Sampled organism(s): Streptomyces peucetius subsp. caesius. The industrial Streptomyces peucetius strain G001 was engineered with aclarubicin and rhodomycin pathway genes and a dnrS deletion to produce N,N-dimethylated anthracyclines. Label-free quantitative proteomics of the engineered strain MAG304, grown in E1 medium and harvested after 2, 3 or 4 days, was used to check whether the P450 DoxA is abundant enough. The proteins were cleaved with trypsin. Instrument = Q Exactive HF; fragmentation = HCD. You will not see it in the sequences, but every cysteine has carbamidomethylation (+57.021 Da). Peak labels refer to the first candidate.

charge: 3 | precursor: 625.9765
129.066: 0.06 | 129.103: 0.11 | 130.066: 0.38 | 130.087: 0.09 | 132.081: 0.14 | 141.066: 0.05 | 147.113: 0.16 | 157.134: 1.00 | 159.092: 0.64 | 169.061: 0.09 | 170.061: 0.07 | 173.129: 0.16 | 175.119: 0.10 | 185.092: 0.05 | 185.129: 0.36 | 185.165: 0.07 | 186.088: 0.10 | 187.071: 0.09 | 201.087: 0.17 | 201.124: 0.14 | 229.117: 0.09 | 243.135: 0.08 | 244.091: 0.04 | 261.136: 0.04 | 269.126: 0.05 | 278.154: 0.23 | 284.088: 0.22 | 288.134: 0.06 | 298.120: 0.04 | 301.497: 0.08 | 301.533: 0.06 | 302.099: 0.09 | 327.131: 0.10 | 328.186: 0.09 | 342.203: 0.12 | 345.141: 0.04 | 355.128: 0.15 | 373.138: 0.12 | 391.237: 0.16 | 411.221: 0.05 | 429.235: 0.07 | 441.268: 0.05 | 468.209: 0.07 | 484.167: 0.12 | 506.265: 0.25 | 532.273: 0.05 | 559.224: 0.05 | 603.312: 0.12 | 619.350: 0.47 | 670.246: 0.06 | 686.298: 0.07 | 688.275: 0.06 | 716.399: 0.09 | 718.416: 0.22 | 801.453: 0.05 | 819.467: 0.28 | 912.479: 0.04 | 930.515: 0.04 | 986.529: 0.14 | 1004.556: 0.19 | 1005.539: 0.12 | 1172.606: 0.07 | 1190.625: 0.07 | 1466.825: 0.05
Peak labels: [(129.103, "y(1)-H2O"), (130.087, "y(1)-NH3"), (147.113, "y(1)"), (157.134, "a(2)"), (159.092, "imm(W)"), (169.061, "EG-H2O internal"), (173.129, "TV-CO internal"), (185.129, "b(2)"), (186.088, "GQ internal"), (187.071, "EG internal"), (201.087, "AE internal"), (201.124, "TV internal"), (229.117, "LD internal"), (243.135, "LE internal"), (244.091, "GDA internal"), (278.154, "y(2)"), (284.088, "EGD-H2O internal"), (302.099, "EGD internal"), (328.186, "VLD internal"), (342.203, "LDL internal"), (373.138, "EGDA internal"), (391.237, "y(3)"), (429.235, "TVLD internal"), (441.268, "VLDL internal"), (468.209, "b(5)-H2O"), (506.265, "y(4)"), (619.350, "y(5)"), (686.298, "b(7)"), (718.416, "y(6)"), (801.453, "y(7)-H2O"), (819.467, "y(7)"), (986.529, "y(9)-H2O"), (1172.606, "y(10)-H2O"), (1190.625, "y(10)")]
Plausible peptides:
1. ALEGDAEWGQTVLDLMK 0.99
PTMs: none; Molecular formula: C82H130N20O28S; Intensity explained: 70%; Cleavages seen: 9 of 16; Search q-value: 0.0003; Protein: Elongation factor Tu (tuf, A0ABY6ICY7); Protein positions: 180-196; Residues the ladder does not order: A1-L2, E3-E7, W8-Q10